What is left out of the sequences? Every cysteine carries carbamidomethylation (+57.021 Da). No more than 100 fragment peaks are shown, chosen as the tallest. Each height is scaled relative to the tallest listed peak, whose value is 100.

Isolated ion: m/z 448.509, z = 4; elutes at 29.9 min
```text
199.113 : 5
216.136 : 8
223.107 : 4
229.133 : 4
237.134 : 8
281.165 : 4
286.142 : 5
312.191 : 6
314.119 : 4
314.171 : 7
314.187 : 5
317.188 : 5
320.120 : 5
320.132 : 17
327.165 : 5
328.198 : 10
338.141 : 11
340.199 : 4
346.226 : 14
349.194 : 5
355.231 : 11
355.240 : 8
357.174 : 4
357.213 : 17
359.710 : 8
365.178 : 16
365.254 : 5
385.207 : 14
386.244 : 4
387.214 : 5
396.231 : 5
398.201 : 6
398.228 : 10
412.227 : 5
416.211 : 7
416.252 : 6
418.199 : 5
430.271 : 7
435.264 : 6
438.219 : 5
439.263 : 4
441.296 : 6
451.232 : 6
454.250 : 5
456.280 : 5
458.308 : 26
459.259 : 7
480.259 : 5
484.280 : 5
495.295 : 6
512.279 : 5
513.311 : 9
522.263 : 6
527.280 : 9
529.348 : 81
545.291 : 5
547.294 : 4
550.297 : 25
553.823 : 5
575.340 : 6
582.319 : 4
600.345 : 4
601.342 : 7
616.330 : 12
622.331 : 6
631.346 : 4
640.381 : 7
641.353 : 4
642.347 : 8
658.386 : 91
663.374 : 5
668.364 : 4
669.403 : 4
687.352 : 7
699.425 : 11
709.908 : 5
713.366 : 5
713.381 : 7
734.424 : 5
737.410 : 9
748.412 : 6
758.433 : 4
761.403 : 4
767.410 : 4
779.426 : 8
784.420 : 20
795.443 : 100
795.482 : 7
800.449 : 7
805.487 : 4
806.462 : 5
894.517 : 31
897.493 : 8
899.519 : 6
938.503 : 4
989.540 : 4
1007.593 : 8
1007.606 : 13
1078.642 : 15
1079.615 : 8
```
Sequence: PSLSKEAALVHEALVAR [secure, 99%]
PTMs: none
Matched intensity: 55%
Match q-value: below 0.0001
Protein match: GTP cyclohydrolase 1 (folE, P0A6T7)
Peak identities:
int(SK)	216.136
y2-NH3	229.133
int(VH)	237.134
int(EAL)	314.171
y3-NH3	328.198
int(AALV)	355.231
a4	357.213
b4	385.207
y7++	398.228
int(SKEA)	416.211
int(SLSK)	416.252
int(HEAL)	451.232
y4	458.308
b5-H2O	495.295
b5	513.311
y5	529.348
y11++	575.340
y12-NH3++	631.346
y6-H2O	640.381
y6-NH3	641.353
b6	642.347
y6	658.386
b7	713.381
b8	784.420
y7	795.443
b16-NH3++	800.449
y8	894.517
b9	897.493
y9	1007.593
y10	1078.642

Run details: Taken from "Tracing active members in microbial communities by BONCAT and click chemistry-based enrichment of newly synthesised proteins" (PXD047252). The study covers Saccharomyces cerevisiae and Escherichia coli str. K-12 substr. W3110. Sample conditions: extract: newly synthesised protein eluate (amino acid-blocked streptavidin beads). Proteins were proteolysed with trypsin. Instrument | Bruker Daltonics timsTOF series.